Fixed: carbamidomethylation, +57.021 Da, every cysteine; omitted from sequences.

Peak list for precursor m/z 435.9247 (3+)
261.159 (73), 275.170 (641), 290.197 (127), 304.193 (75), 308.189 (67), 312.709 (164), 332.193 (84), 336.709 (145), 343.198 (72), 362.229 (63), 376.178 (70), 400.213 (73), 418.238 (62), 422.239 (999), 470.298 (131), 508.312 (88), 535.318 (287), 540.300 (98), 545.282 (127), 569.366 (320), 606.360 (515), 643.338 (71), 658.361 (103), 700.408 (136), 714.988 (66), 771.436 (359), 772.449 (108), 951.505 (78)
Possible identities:
1) LLKDVMAIFAGK	very high
Mods: none
Calculated mass: 1304.7526 Da
Bonds covered: 8 of 11
Observed mass: 1304.752 Da
Identified fragments: internal IF = 261.16; y3 = 275.17; internal KDV = 343.20; y4 = 422.24; b4 = 470.30; y5 = 535.32; y10++ = 540.30; b5 = 569.37; y6 = 606.36; b6 = 700.41; b7 = 771.44; y9 = 951.51

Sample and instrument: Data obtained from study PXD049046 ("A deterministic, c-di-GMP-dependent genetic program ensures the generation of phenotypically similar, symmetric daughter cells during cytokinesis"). The biological material was derived from Myxococcus xanthus. Sample conditions: material: cells; treatment: biotin 100 µM and cephalexin 35 µg/ml; time: 4 h; medium: 1% CTT liquid medium; extract: streptavidin enrichment of biotinylated proteins, on-bead tryptic digest. Enzyme: trypsin. Measured on Orbitrap Exploris 480 (HCD).